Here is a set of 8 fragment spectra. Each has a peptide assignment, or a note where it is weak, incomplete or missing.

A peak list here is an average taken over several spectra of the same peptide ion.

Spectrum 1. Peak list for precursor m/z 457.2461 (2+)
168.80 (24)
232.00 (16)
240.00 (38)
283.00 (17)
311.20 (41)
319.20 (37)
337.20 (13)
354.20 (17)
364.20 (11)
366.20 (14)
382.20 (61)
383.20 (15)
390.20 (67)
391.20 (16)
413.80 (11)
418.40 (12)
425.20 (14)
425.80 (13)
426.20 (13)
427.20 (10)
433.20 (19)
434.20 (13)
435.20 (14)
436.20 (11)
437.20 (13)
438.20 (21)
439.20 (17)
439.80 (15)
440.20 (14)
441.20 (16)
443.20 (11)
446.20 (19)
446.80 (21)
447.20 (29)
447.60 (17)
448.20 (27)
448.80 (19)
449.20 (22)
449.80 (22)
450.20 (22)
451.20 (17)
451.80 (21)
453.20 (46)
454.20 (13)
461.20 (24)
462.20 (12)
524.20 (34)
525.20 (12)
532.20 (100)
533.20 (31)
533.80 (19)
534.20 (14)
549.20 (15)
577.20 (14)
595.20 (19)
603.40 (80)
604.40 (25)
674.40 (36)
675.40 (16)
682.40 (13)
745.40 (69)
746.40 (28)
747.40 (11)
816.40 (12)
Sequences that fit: {"PAAAAAAASGR": "firm, 99%"}
Modified residues: none
Bond coverage: 9 of 10
Marked peaks:
168.80 (24) (?)
232.00 (16) (y2)
240.00 (38) (b3)
283.00 (17) (?)
311.20 (41) (b4)
319.20 (37) (y3)
337.20 (13) (?)
354.20 (17) (?)
364.20 (11) (?)
366.20 (14) (?)
382.20 (61) (b5)
383.20 (15) (b5 M+1)
390.20 (67) (y4)
391.20 (16) (y4 M+1)
413.80 (11) (?)
418.40 (12) (?)
425.20 (14) (?)
425.80 (13) (?)
426.20 (13) (?)
427.20 (10) (?)
433.20 (19) (?)
434.20 (13) (?)
435.20 (14) (b6-H2O)
436.20 (11) (?)
437.20 (13) (?)
438.20 (21) (?)
439.20 (17) (?)
439.80 (15) (?)
440.20 (14) (?)
441.20 (16) (?)
443.20 (11) (?)
446.20 (19) (?)
446.80 (21) (?)
447.20 (29) (?)
447.60 (17) (?)
448.20 (27) (?)
448.80 (19) (?)
449.20 (22) (?)
449.80 (22) (?)
450.20 (22) (?)
451.20 (17) (?)
451.80 (21) (?)
453.20 (46) (b6)
454.20 (13) (b6 M+1)
461.20 (24) (y5)
462.20 (12) (?)
524.20 (34) (b7)
525.20 (12) (b7 M+1)
532.20 (100) (y6)
533.20 (31) (y6 M+1)
533.80 (19) (?)
534.20 (14) (?)
549.20 (15) (?)
577.20 (14) (b8-H2O)
595.20 (19) (b8)
603.40 (80) (y7)
604.40 (25) (y7 M+1)
674.40 (36) (y8)
675.40 (16) (y8 M+1)
682.40 (13) (b9)
745.40 (69) (y9)
746.40 (28) (y9 M+1)
747.40 (11) (?)
816.40 (12) (y10)

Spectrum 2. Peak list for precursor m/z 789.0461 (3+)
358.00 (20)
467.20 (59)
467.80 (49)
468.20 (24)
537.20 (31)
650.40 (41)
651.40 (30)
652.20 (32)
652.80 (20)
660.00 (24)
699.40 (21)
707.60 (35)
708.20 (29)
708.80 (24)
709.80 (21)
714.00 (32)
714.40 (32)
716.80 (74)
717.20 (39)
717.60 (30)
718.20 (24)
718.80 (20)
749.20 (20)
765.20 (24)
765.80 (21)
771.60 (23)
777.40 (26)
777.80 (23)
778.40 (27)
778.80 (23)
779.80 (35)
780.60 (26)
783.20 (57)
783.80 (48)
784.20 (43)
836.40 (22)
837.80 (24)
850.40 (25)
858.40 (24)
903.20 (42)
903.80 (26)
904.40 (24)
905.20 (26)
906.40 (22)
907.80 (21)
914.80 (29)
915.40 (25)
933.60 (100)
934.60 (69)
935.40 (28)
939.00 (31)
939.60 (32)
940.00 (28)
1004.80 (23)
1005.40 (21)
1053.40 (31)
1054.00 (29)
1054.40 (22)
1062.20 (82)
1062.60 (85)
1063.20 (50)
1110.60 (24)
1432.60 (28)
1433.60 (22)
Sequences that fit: {"IEDMAMM[Oxidation]THLNEPSVLYNLK": "fair, 65%", "IEDMAM[Oxidation]MTHLNEPSVLYNLK": "speculative, 35%"}
Marked peaks for the leading candidate:
358.00 (20) (b3)
467.20 (59) (?)
467.80 (49) (?)
468.20 (24) (?)
537.20 (31) (y4)
650.40 (41) (y5)
651.40 (30) (?)
652.20 (32) (b11++)
652.80 (20) (?)
660.00 (24) (?)
699.40 (21) (?)
707.60 (35) (?)
708.20 (29) (?)
708.80 (24) (?)
709.80 (21) (?)
714.00 (32) (y12++)
714.40 (32) (?)
716.80 (74) (b12++)
717.20 (39) (?)
717.60 (30) (?)
718.20 (24) (?)
718.80 (20) (?)
749.20 (20) (?)
765.20 (24) (?)
765.80 (21) (b13++)
771.60 (23) (?)
777.40 (26) (?)
777.80 (23) (?)
778.40 (27) (?)
778.80 (23) (?)
779.80 (35) (?)
780.60 (26) (?)
783.20 (57) (precursor-H2O+++)
783.80 (48) (?)
784.20 (43) (?)
836.40 (22) (y7)
837.80 (24) (y14++)
850.40 (25) (?)
858.40 (24) (b15++)
903.20 (42) (?)
903.80 (26) (y15++)
904.40 (24) (?)
905.20 (26) (?)
906.40 (22) (?)
907.80 (21) (?)
914.80 (29) (b16++)
915.40 (25) (?)
933.60 (100) (y8)
934.60 (69) (y8 M+1)
935.40 (28) (?)
939.00 (31) (y16++)
939.60 (32) (?)
940.00 (28) (?)
1004.80 (23) (y17++)
1005.40 (21) (?)
1053.40 (31) (b18++)
1054.00 (29) (?)
1054.40 (22) (?)
1062.20 (82) (y18++)
1062.60 (85) (y9)
1063.20 (50) (?)
1110.60 (24) (?)
1432.60 (28) (b12)
1433.60 (22) (b12 M+1)

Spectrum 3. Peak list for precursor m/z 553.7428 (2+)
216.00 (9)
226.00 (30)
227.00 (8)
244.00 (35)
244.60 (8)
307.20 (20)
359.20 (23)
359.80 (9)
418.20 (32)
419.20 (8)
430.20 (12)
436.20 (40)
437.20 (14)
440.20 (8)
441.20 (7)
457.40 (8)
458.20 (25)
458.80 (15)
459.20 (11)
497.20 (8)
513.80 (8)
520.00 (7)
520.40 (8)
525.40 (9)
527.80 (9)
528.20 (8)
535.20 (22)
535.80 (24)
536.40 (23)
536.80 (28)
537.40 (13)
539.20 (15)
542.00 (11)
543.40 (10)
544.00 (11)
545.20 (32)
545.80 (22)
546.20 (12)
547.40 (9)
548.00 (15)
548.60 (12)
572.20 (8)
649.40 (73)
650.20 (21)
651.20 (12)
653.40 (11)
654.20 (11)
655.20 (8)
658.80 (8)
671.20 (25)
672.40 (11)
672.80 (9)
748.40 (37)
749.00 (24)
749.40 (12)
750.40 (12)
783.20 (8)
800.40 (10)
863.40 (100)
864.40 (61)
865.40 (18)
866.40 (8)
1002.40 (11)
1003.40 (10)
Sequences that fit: {"NEDVNVEC[Carbamidomethyl]K": "firm, 99%"}
Modified residues: carbamidomethylation on C8
Bond coverage: 6 of 8
Marked peaks:
216.00 (9) (a2)
226.00 (30) (b2-H2O)
227.00 (8) (?)
244.00 (35) (b2)
244.60 (8) (?)
307.20 (20) (y2)
359.20 (23) (b3)
359.80 (9) (?)
418.20 (32) (y3-H2O)
419.20 (8) (y3-H2O M+1)
430.20 (12) (?)
436.20 (40) (y3)
437.20 (14) (y3 M+1)
440.20 (8) (b4-H2O)
441.20 (7) (?)
457.40 (8) (?)
458.20 (25) (b4)
458.80 (15) (?)
459.20 (11) (?)
497.20 (8) (?)
513.80 (8) (?)
520.00 (7) (?)
520.40 (8) (?)
525.40 (9) (?)
527.80 (9) (?)
528.20 (8) (?)
535.20 (22) (y4)
535.80 (24) (?)
536.40 (23) (?)
536.80 (28) (?)
537.40 (13) (?)
539.20 (15) (?)
542.00 (11) (?)
543.40 (10) (?)
544.00 (11) (?)
545.20 (32) (precursor-H2O++)
545.80 (22) (?)
546.20 (12) (?)
547.40 (9) (?)
548.00 (15) (?)
548.60 (12) (?)
572.20 (8) (b5)
649.40 (73) (y5)
650.20 (21) (?)
651.20 (12) (?)
653.40 (11) (b6-H2O)
654.20 (11) (?)
655.20 (8) (?)
658.80 (8) (?)
671.20 (25) (b6)
672.40 (11) (?)
672.80 (9) (?)
748.40 (37) (y6)
749.00 (24) (?)
749.40 (12) (?)
750.40 (12) (?)
783.20 (8) (b7-NH3)
800.40 (10) (b7)
863.40 (100) (y7)
864.40 (61) (y7 M+1)
865.40 (18) (?)
866.40 (8) (?)
1002.40 (11) (?)
1003.40 (10) (?)

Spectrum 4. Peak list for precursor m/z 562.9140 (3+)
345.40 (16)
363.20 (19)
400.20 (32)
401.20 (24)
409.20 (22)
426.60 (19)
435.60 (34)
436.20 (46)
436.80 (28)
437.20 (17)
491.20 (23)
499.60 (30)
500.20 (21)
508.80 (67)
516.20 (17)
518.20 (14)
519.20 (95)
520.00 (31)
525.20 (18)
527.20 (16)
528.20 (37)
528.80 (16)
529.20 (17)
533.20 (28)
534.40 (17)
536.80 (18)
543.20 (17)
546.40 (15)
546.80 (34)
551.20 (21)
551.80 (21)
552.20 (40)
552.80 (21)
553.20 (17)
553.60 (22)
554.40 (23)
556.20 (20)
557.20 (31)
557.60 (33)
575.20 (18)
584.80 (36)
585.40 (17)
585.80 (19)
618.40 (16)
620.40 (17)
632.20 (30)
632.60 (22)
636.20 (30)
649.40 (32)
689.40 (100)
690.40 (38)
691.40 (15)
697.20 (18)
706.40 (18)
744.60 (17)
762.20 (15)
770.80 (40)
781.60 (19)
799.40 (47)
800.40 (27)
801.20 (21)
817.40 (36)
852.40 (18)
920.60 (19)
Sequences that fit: {"DQSM[Oxidation]ASYAQGIENEK": "good, 90%"}
Modified residues: oxidation on M4
Bond coverage: 9 of 14
Marked peaks:
345.40 (16) (?)
363.20 (19) (?)
400.20 (32) (b7++)
401.20 (24) (?)
409.20 (22) (y7++)
426.60 (19) (?)
435.60 (34) (b8++)
436.20 (46) (?)
436.80 (28) (?)
437.20 (17) (?)
491.20 (23) (?)
499.60 (30) (b9++)
500.20 (21) (?)
508.80 (67) (?)
516.20 (17) (?)
518.20 (14) (?)
519.20 (95) (y4)
520.00 (31) (?)
525.20 (18) (?)
527.20 (16) (?)
528.20 (37) (b10++)
528.80 (16) (?)
529.20 (17) (?)
533.20 (28) (?)
534.40 (17) (?)
536.80 (18) (?)
543.20 (17) (?)
546.40 (15) (?)
546.80 (34) (?)
551.20 (21) (?)
551.80 (21) (?)
552.20 (40) (?)
552.80 (21) (?)
553.20 (17) (?)
553.60 (22) (?)
554.40 (23) (?)
556.20 (20) (?)
557.20 (31) (precursor-H2O+++)
557.60 (33) (?)
575.20 (18) (?)
584.80 (36) (b11++)
585.40 (17) (?)
585.80 (19) (?)
618.40 (16) (?)
620.40 (17) (?)
632.20 (30) (y5)
632.60 (22) (?)
636.20 (30) (b6)
649.40 (32) (b12++)
689.40 (100) (y6)
690.40 (38) (y6 M+1)
691.40 (15) (?)
697.20 (18) (?)
706.40 (18) (b13++)
744.60 (17) (?)
762.20 (15) (?)
770.80 (40) (b14++)
781.60 (19) (?)
799.40 (47) (?)
800.40 (27) (?)
801.20 (21) (?)
817.40 (36) (y7)
852.40 (18) (?)
920.60 (19) (?)

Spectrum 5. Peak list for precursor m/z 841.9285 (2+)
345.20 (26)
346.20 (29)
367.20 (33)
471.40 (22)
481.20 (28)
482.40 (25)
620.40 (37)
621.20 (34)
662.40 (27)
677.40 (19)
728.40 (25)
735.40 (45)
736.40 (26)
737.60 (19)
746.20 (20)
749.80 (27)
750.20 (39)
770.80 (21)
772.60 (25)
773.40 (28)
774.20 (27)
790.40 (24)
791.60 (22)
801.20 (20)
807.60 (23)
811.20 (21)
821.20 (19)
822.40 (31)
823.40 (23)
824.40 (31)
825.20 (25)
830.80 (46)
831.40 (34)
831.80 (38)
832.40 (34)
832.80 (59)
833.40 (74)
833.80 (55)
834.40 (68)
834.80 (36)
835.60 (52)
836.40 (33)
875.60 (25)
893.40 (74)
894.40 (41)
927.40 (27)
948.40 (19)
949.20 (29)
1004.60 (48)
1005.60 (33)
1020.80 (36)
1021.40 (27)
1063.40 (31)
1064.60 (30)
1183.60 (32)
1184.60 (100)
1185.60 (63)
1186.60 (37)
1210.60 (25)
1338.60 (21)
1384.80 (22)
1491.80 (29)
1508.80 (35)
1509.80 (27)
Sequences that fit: {"AINSIYQGTDFQGIR": "firm, 99%"}
Modified residues: none
Bond coverage: 11 of 14
Marked peaks:
345.20 (26) (y3)
346.20 (29) (?)
367.20 (33) (?)
471.40 (22) (a5)
481.20 (28) (b5-H2O)
482.40 (25) (?)
620.40 (37) (y5)
621.20 (34) (?)
662.40 (27) (b6)
677.40 (19) (?)
728.40 (25) (?)
735.40 (45) (y6)
736.40 (26) (y6 M+1)
737.60 (19) (?)
746.20 (20) (?)
749.80 (27) (?)
750.20 (39) (y13++)
770.80 (21) (?)
772.60 (25) (?)
773.40 (28) (b7-NH3)
774.20 (27) (?)
790.40 (24) (b7)
791.60 (22) (?)
801.20 (20) (?)
807.60 (23) (?)
811.20 (21) (?)
821.20 (19) (?)
822.40 (31) (?)
823.40 (23) (?)
824.40 (31) (?)
825.20 (25) (?)
830.80 (46) (?)
831.40 (34) (?)
831.80 (38) (?)
832.40 (34) (?)
832.80 (59) (precursor-H2O++)
833.40 (74) (?)
833.80 (55) (?)
834.40 (68) (?)
834.80 (36) (?)
835.60 (52) (?)
836.40 (33) (y7)
875.60 (25) (?)
893.40 (74) (y8)
894.40 (41) (y8 M+1)
927.40 (27) (?)
948.40 (19) (b9)
949.20 (29) (?)
1004.60 (48) (?)
1005.60 (33) (?)
1020.80 (36) (?)
1021.40 (27) (y9)
1063.40 (31) (b10)
1064.60 (30) (?)
1183.60 (32) (?)
1184.60 (100) (y10)
1185.60 (63) (y10 M+1)
1186.60 (37) (?)
1210.60 (25) (b11)
1338.60 (21) (b12)
1384.80 (22) (y12)
1491.80 (29) (b14-NH3)
1508.80 (35) (b14)
1509.80 (27) (b14 M+1)

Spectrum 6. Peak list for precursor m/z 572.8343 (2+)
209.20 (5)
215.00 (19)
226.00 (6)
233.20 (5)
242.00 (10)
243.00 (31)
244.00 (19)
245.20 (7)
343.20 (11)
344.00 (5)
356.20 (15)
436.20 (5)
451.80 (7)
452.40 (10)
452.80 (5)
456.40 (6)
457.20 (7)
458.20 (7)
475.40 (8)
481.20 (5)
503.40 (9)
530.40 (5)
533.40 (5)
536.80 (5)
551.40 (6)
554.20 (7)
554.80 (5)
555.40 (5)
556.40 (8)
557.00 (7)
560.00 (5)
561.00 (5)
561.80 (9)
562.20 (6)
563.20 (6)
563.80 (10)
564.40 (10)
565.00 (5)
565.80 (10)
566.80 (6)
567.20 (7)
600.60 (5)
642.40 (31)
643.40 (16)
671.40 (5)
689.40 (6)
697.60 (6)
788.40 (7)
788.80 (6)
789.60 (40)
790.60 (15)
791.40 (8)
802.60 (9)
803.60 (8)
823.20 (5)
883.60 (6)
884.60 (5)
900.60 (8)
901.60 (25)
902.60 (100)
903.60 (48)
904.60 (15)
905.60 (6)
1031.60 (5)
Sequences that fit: {"IELFADIVPK": "firm, 99%"}
Modified residues: none
Bond coverage: 7 of 9
Marked peaks:
209.20 (5) (?)
215.00 (19) (a2)
226.00 (6) (?)
233.20 (5) (?)
242.00 (10) (?)
243.00 (31) (b2)
244.00 (19) (?)
245.20 (7) (?)
343.20 (11) (y3)
344.00 (5) (?)
356.20 (15) (b3)
436.20 (5) (?)
451.80 (7) (?)
452.40 (10) (?)
452.80 (5) (?)
456.40 (6) (y4)
457.20 (7) (?)
458.20 (7) (?)
475.40 (8) (a4)
481.20 (5) (?)
503.40 (9) (b4)
530.40 (5) (?)
533.40 (5) (?)
536.80 (5) (?)
551.40 (6) (?)
554.20 (7) (?)
554.80 (5) (?)
555.40 (5) (?)
556.40 (8) (b5-H2O)
557.00 (7) (?)
560.00 (5) (?)
561.00 (5) (?)
561.80 (9) (?)
562.20 (6) (?)
563.20 (6) (?)
563.80 (10) (precursor-H2O++)
564.40 (10) (?)
565.00 (5) (?)
565.80 (10) (?)
566.80 (6) (?)
567.20 (7) (?)
600.60 (5) (?)
642.40 (31) (y6)
643.40 (16) (y6 M+1)
671.40 (5) (b6-H2O)
689.40 (6) (b6)
697.60 (6) (?)
788.40 (7) (?)
788.80 (6) (?)
789.60 (40) (y7)
790.60 (15) (y7 M+1)
791.40 (8) (?)
802.60 (9) (b7)
803.60 (8) (?)
823.20 (5) (?)
883.60 (6) (b8-H2O)
884.60 (5) (?)
900.60 (8) (?)
901.60 (25) (b8)
902.60 (100) (y8)
903.60 (48) (y8 M+1)
904.60 (15) (?)
905.60 (6) (?)
1031.60 (5) (y9)

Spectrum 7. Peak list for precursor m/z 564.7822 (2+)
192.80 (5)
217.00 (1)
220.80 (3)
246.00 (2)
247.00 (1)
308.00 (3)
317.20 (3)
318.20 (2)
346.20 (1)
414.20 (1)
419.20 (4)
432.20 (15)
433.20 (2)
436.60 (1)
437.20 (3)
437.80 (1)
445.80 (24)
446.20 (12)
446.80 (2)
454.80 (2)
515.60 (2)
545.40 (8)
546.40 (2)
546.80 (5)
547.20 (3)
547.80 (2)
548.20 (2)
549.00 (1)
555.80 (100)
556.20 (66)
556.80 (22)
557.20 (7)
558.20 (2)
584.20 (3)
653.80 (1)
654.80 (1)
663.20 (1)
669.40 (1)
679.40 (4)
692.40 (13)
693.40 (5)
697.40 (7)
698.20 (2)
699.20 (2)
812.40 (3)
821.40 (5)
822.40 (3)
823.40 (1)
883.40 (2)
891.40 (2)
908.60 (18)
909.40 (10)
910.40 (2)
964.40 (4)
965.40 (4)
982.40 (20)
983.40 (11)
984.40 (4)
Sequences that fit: {"GYSEFLDAVK": "firm, 99%"}
Modified residues: none
Bond coverage: 8 of 9
Marked peaks:
192.80 (5) (?)
217.00 (1) (?)
220.80 (3) (?)
246.00 (2) (?)
247.00 (1) (?)
308.00 (3) (b3)
317.20 (3) (y3)
318.20 (2) (?)
346.20 (1) (?)
414.20 (1) (?)
419.20 (4) (b4-H2O)
432.20 (15) (y4)
433.20 (2) (y4 M+1)
436.60 (1) (?)
437.20 (3) (b4)
437.80 (1) (?)
445.80 (24) (y8-H2O++)
446.20 (12) (?)
446.80 (2) (?)
454.80 (2) (?)
515.60 (2) (?)
545.40 (8) (y5)
546.40 (2) (y5 M+1)
546.80 (5) (?)
547.20 (3) (?)
547.80 (2) (?)
548.20 (2) (?)
549.00 (1) (?)
555.80 (100) (precursor-H2O++)
556.20 (66) (?)
556.80 (22) (?)
557.20 (7) (?)
558.20 (2) (?)
584.20 (3) (b5)
653.80 (1) (?)
654.80 (1) (?)
663.20 (1) (?)
669.40 (1) (?)
679.40 (4) (b6-H2O)
692.40 (13) (y6)
693.40 (5) (y6 M+1)
697.40 (7) (b6)
698.20 (2) (?)
699.20 (2) (?)
812.40 (3) (b7)
821.40 (5) (y7)
822.40 (3) (y7 M+1)
823.40 (1) (?)
883.40 (2) (b8)
891.40 (2) (?)
908.60 (18) (y8)
909.40 (10) (y8 M+1)
910.40 (2) (?)
964.40 (4) (b9-H2O)
965.40 (4) (?)
982.40 (20) (b9)
983.40 (11) (b9 M+1)
984.40 (4) (?)

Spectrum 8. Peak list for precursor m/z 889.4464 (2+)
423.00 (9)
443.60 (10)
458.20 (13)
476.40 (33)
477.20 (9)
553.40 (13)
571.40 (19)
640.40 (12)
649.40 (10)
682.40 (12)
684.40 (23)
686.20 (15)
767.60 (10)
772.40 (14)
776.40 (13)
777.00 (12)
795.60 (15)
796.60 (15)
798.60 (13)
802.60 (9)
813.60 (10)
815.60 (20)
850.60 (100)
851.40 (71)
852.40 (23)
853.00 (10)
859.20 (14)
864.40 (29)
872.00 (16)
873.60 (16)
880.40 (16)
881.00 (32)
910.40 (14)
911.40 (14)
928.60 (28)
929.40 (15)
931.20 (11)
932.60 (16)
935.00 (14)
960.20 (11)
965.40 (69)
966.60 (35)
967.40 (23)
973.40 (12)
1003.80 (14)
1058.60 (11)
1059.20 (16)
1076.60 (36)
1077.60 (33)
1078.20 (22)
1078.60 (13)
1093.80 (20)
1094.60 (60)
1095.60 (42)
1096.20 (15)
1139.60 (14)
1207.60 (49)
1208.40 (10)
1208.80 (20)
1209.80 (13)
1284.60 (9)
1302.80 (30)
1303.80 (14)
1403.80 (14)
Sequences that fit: {"LLSEQLEDPNYTLDK": "firm, 99%"}
Modified residues: none
Bond coverage: 7 of 14
Marked peaks:
423.00 (9) (?)
443.60 (10) (?)
458.20 (13) (?)
476.40 (33) (y4)
477.20 (9) (y4 M+1)
553.40 (13) (b5-H2O)
571.40 (19) (b5)
640.40 (12) (?)
649.40 (10) (?)
682.40 (12) (?)
684.40 (23) (b6)
686.20 (15) (?)
767.60 (10) (?)
772.40 (14) (?)
776.40 (13) (?)
777.00 (12) (?)
795.60 (15) (b7-H2O)
796.60 (15) (?)
798.60 (13) (?)
802.60 (9) (?)
813.60 (10) (b7)
815.60 (20) (?)
850.60 (100) (y7)
851.40 (71) (?)
852.40 (23) (?)
853.00 (10) (?)
859.20 (14) (?)
864.40 (29) (?)
872.00 (16) (?)
873.60 (16) (?)
880.40 (16) (precursor-H2O++)
881.00 (32) (?)
910.40 (14) (?)
911.40 (14) (?)
928.60 (28) (b8)
929.40 (15) (b8 M+1)
931.20 (11) (?)
932.60 (16) (?)
935.00 (14) (?)
960.20 (11) (?)
965.40 (69) (y8)
966.60 (35) (y8 M+1)
967.40 (23) (?)
973.40 (12) (?)
1003.80 (14) (?)
1058.60 (11) (?)
1059.20 (16) (?)
1076.60 (36) (?)
1077.60 (33) (?)
1078.20 (22) (?)
1078.60 (13) (?)
1093.80 (20) (?)
1094.60 (60) (y9)
1095.60 (42) (y9 M+1)
1096.20 (15) (?)
1139.60 (14) (b10)
1207.60 (49) (y10)
1208.40 (10) (y10 M+1)
1208.80 (20) (?)
1209.80 (13) (?)
1284.60 (9) (?)
1302.80 (30) (b11)
1303.80 (14) (b11 M+1)
1403.80 (14) (b12)

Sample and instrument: Derived from Danio rerio. Fragmented using CID. Low-resolution MS/MS; allow 0.5 m/z on fragment masses.